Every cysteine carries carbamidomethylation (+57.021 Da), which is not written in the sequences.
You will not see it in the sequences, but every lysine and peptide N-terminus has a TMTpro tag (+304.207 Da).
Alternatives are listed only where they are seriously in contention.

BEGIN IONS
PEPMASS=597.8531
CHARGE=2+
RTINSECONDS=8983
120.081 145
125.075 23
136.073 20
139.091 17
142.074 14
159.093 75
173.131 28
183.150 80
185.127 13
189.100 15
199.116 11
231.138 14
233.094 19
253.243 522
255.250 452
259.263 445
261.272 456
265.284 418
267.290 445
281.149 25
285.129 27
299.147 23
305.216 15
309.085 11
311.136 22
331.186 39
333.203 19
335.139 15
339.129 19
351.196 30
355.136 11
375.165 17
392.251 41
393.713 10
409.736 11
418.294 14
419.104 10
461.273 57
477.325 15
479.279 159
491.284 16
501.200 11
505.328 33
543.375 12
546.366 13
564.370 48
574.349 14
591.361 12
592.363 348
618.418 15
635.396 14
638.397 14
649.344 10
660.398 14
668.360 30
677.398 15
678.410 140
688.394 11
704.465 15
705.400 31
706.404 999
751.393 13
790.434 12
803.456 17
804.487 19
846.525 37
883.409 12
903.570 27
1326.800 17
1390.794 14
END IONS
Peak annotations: immonium F = 120.081 | intact tag = 305.216 | b1 = 392.251 | b2-H2O = 461.273 | b2 = 479.279 | a3 = 564.370 | b3-H2O = 574.349 | b3 = 592.363 | a4 = 678.410 | b4-H2O = 688.394 | b4 = 706.404 | b5 = 803.456
Call: SSLNPILF, 0.85
Monoisotopic mass: 1193.6981 Da
Intensity explained: 34%
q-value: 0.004
Organism: Cricetulus griseus
Observed mass: 1193.692 Da
Order not fixed by the main ion series: I6-F8

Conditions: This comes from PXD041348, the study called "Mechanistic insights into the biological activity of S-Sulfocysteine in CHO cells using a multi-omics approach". The sample material stems from Cricetulus griseus. Sample details: run type: fraction series; strain: CHO-K1 GS; material: cells; extract: tryptic peptides, high pH reversed-phase fraction; fraction: fraction 3. The digesting enzyme was trypsin. The spectra were recorded on timsTOF Pro.